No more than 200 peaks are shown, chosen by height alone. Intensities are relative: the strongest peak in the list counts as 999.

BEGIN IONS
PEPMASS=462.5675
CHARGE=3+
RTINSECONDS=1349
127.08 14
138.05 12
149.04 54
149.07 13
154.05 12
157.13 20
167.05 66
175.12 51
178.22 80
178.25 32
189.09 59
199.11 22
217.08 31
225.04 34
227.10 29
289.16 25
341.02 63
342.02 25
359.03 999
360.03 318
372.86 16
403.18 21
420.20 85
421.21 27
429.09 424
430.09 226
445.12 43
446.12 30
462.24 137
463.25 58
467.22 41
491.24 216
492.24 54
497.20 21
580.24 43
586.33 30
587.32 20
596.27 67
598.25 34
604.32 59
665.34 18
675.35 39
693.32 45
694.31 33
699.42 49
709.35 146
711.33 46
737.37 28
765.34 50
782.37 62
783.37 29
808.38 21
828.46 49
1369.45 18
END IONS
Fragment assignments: 175.12: y1 +R | 289.16: y2 +N | 420.20: y3 +M | 491.24: y4 +A | 604.32: y5 +I | 497.20: b4 | 598.25: b5 +T | 711.33: b6 +L | 782.37: b7 +A | 403.18: y3-NH3 | 580.24: b5-H2O | 693.32: b6-H2O | 421.21: y3 isotope | 783.37: b7 isotope
Proposed peptide: ETHETLAIAMNR - almost certain, 99%
Modified residues: none
Elemental formula: C57H96N18O20S
Calculated monoisotopic mass: 1384.6769 Da
Error: +2.7 ppm
Bond coverage: 8 of 11
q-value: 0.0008
Residues whose order the peaks leave open: E1-E4

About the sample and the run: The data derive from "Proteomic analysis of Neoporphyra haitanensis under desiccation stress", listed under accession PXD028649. Sample organism: Pyropia haitanensis. The study asks how the intertidal red alga Neoporphyra haitanensis responds at the protein level to desiccation and rehydration cycling. Thalli were air-dried to set relative water contents and then rehydrated. These runs compare fully hydrated thalli with thalli dried to 5% relative water content, using label-free proteomics. Sample conditions: material: thalli; treatment: hydrated (control). Proteolytic enzyme: trypsin. The mass spectrometer used was Orbitrap Fusion Lumos, with HCD as the fragmentation method.